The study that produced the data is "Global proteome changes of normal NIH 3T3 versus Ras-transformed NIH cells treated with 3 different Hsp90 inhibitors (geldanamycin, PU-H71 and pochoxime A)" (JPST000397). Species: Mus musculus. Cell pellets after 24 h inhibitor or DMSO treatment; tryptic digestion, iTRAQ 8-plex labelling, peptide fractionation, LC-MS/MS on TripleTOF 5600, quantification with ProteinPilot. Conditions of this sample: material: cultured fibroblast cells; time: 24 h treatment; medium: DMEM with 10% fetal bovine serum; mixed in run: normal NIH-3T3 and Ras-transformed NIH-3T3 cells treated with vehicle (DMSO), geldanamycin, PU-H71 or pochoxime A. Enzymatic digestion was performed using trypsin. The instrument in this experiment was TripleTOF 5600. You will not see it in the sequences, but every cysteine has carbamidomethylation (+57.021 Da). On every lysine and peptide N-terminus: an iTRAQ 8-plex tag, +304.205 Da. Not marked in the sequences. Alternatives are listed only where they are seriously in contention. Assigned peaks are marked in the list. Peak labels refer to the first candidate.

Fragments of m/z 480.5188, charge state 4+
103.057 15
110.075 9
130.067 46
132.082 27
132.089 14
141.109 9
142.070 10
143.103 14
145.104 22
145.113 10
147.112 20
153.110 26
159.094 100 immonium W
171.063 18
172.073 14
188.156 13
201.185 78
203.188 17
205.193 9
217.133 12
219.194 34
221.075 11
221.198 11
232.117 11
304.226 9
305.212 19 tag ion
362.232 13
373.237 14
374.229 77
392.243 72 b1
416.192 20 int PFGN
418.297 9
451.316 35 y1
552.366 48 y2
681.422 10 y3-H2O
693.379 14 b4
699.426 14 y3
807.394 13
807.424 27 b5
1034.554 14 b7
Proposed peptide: SPFGNLNWFTK
Assignment confidence: 99%
Mods: only the fixed ones | Formula: C77[13C]14H135N21[15N]2O22 | Error: -5.3 ppm | Matched intensity: 39% | Bonds covered: 7 of 10 | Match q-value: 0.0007 | Organism: Mus musculus